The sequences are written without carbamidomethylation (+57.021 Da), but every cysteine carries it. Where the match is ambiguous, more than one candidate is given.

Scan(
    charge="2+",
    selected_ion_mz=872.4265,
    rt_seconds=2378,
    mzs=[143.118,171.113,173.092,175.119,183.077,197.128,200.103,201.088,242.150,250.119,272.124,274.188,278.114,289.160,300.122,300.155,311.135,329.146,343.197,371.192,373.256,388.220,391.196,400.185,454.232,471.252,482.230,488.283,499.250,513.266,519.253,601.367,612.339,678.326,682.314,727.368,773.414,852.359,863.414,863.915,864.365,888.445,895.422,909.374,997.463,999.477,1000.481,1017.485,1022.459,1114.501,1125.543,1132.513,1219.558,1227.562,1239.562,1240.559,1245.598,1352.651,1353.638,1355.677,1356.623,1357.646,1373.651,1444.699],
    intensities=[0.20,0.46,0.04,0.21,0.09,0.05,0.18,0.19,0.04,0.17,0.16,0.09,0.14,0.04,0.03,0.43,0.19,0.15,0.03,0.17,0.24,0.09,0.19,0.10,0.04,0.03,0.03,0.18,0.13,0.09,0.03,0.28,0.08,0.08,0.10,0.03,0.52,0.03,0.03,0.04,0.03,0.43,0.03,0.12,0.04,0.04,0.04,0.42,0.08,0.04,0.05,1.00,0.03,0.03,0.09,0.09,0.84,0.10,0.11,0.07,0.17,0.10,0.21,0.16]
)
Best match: VAEAQLDEDGDLDVVR (0.99)
Chemical formula: C72H118N20O30
Calculated mass: 1742.8323 Da
Share of listed intensity explained: 79%
Observed mass: 1742.838 Da
Stretches of unproven order: V1-A2, G10-D11
Fragment ions: a2 at 143.118 | b2 at 171.113 | internal AE-CO at 173.092 | y1 at 175.119 | internal AE-H2O at 183.077 | internal AQ at 200.103 | internal AE at 201.088 | internal QL at 242.150 | internal AEA at 272.124 | y2 at 274.188 | b3 at 300.155 | internal EAQ-H2O at 311.135 | internal EAQ at 329.146 | a4 at 343.197 | b4 at 371.192 | y3 at 373.256 | internal AEAQ at 400.185 | y4-NH3 at 471.252 | b5-NH3 at 482.230 | y4 at 488.283 | b5 at 499.250 | y5 at 601.367 | b6 at 612.339 | y12-H2O^2 at 678.326 | b7 at 727.368 | y7 at 773.414 | precursor-H2O^2 at 863.414 | precursor-NH3^2 at 863.915 | y8 at 888.445 | y9-H2O at 999.477 | y9-H2O 13C at 1000.481 | y9 at 1017.485 | y10-H2O at 1114.501 | y10 at 1132.513 | y11 at 1245.598 | y12-NH3 at 1356.623 | y12 at 1373.651 | y13 at 1444.699

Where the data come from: Sample source (organism): Homo sapiens. Which fragmentation method? HCD.